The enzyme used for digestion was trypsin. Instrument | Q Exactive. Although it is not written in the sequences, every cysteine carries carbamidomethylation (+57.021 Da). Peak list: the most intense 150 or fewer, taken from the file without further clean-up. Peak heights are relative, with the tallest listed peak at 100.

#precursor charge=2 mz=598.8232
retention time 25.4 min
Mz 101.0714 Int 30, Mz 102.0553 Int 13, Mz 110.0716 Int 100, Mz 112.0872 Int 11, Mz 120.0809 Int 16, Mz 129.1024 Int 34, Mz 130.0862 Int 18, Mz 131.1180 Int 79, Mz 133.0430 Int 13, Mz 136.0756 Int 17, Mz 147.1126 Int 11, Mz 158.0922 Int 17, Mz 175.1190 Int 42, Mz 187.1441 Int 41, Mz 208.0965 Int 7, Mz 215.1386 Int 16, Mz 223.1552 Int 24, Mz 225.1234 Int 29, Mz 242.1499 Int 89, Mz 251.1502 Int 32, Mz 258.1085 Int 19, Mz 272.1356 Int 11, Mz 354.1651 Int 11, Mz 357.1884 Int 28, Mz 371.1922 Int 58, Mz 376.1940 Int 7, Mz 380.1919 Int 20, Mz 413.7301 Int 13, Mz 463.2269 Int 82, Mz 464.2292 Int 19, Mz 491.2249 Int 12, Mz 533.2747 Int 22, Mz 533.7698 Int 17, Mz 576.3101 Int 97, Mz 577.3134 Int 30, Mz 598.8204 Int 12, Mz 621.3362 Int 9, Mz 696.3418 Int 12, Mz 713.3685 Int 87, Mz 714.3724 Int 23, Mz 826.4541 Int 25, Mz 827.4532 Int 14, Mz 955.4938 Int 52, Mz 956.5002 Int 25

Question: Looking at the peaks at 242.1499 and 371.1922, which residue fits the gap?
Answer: Between the peaks lies a gap of 129.0423, matching glutamate (E), for which the residue mass is 129.0426.

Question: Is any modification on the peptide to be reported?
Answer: Nope.

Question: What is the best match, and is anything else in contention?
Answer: LQELHLSSNR
Confidence: very high

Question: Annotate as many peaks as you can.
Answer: [(175.1190, "y_1"), (376.1940, "y_3"), (463.2269, "y_4"), (576.3101, "y_5"), (713.3685, "y_6"), (357.1884, "y_6^2+"), (826.4541, "y_7"), (413.7301, "y_7^2+"), (955.4938, "y_8"), (242.1499, "b_2"), (371.1922, "b_3"), (621.3362, "b_5"), (158.0922, "y_1-NH3"), (272.1356, "y_2-NH3"), (696.3418, "y_6-NH3"), (533.2747, "y_9-H2O^2+"), (533.7698, "y_9-NH3^2+"), (225.1234, "b_2-NH3"), (354.1651, "b_3-NH3"), (598.8204, "parent^2+"), (223.1552, "internal-LH-CO"), (251.1502, "internal-LH"), (258.1085, "internal-QE"), (380.1919, "internal-ELH"), (101.0714, "Q immonium"), (102.0553, "E immonium"), (110.0716, "H immonium"), (112.0872, "R-NH3 immonium"), (464.2292, "y_4 M+1"), (577.3134, "y_5 M+1"), (714.3724, "y_6 M+1"), (827.4532, "y_7 M+1"), (956.5002, "y_8 M+1")]

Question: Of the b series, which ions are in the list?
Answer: b2, b3 and b5.